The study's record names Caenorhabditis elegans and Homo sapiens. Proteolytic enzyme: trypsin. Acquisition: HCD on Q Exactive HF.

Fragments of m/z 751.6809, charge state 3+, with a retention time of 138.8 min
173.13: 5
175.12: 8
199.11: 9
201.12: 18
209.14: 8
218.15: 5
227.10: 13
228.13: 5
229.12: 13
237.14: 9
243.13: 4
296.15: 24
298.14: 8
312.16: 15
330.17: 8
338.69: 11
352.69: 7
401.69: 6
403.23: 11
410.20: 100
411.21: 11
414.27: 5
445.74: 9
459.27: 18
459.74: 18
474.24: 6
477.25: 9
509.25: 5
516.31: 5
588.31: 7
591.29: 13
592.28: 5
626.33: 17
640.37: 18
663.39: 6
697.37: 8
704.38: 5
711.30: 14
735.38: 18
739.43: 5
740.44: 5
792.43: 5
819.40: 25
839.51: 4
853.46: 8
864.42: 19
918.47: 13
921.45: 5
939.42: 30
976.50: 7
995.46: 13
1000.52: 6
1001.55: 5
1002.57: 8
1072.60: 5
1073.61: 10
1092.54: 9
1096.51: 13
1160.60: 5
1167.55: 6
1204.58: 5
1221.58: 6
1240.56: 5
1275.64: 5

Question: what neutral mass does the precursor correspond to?
Multiplying (m/z − 1.00728) by 3 gives a neutral mass of 2252.021 Da.

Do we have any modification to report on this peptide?
Modifications to report: none.

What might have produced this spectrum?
{"HVSANSDLDFATMEFEGLNR": 0.99}

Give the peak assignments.
175.12 (y1); 459.27 (y4); 588.31 (y5); 735.38 (y6); 864.42 (y7); 995.46 (y8); 1096.51 (y9); 1167.55 (y10); 237.14 (b2); 509.25 (b5); 711.30 (b7); 939.42 (b9); 1240.56 (b12-H2O); 209.14 (a2)

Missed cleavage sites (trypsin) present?
It has none.

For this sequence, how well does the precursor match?
Theory gives m/z 751.6795; the error is then +1.8 ppm.

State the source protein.
Calponin-homology (CH) domain-containing protein (cpt-2, G5ECS9, Caenorhabditis elegans), residues 428 to 447.